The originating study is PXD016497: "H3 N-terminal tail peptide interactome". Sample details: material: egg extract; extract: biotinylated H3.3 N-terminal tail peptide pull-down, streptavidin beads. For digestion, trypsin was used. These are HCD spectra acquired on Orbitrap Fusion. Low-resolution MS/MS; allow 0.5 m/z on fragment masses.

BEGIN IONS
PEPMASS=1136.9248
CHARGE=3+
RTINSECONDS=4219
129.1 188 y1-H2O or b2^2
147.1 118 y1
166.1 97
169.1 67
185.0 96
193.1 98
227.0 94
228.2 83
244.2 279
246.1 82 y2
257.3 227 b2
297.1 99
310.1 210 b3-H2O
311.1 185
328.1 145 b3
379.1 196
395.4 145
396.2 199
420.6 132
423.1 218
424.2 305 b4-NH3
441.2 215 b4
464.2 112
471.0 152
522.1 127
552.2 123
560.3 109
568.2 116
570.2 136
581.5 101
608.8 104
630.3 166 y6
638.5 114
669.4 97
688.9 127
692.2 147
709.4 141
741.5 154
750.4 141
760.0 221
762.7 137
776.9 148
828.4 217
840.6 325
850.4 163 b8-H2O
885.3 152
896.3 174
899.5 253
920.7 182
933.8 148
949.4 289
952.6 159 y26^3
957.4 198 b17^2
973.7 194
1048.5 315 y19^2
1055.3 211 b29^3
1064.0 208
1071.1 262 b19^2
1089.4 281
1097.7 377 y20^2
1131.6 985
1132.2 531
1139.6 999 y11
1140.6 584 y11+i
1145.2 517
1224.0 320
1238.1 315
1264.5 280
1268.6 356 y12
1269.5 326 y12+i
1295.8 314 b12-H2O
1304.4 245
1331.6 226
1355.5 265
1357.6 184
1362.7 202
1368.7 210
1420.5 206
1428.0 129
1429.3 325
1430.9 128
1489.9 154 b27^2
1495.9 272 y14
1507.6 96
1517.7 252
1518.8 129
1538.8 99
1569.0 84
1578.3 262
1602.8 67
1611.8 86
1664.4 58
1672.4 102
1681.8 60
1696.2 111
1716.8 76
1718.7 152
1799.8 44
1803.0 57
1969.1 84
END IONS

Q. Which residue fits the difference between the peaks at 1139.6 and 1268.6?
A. The observed gap, 129.0, agrees with the residue mass of glutamate (E), 129.0.

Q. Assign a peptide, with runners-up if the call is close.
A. QQAIIADKQMSVKEDLDQVEPAVIEAQNAVK
Match confidence: 0.99
Alternatives: none

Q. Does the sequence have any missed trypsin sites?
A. Cleavage was missed after K8 and K13, for a total of 2.

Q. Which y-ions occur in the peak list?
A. y1, y2, y6, y11, y12, y14, y19, y20 and y26.

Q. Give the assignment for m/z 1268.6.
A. At m/z 1268.6: y12, corresponding to the last 12 residues (EPAVIEAQNAVK), charge 1+.